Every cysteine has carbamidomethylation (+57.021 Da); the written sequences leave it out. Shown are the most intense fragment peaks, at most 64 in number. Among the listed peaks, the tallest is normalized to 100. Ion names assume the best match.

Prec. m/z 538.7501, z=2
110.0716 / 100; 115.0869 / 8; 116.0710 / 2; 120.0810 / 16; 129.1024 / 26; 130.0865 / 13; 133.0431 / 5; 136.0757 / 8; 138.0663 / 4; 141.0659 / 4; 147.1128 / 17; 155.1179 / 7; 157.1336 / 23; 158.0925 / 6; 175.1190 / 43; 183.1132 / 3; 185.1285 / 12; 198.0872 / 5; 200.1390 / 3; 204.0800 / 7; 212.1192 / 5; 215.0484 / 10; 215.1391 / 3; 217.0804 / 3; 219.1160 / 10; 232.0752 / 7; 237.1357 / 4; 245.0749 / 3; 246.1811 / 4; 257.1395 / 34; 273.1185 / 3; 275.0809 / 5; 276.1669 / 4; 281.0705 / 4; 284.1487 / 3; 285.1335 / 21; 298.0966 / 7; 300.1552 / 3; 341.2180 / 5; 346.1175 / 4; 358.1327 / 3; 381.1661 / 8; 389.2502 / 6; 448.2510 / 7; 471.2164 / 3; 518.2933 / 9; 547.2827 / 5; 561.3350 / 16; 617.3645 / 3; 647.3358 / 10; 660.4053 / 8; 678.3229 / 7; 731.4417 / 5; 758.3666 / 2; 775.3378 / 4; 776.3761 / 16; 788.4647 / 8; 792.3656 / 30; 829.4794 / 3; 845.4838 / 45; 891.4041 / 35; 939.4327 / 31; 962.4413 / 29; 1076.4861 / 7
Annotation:
175.1190: y1 +R
547.2827: y5
678.3229: y6 +M
792.3656: y7 +N
939.4327: y8 +F
285.1335: b2 +HF
158.0925: y1-NH3
273.1185: y2-NH3
775.3378: y7-NH3
381.1661: b3-H2O
257.1395: a2
1076.4861: p
110.0716: imm. H
120.0810: imm. F
Likeliest peptide: HFNMSGLDR
Assignment confidence: 99%
Modified residues: none | Chemical formula: C45H69N15O14S | Monoisotopic mass: 1075.4869 Da | Mass error: -1.2 ppm | Explained intensity: 42% | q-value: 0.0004 | Protein's organism: Spodoptera frugiperda | Neutral mass: 1075.486 Da | Order taken from the database: S5-D8

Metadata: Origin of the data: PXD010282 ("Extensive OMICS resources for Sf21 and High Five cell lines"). The study's record names Spodoptera frugiperda and Trichoplusia ni. Peptides were generated by digestion with trypsin. Multiply charged fragments may be listed at their singly charged m/z, since the data were charge-deconvoluted.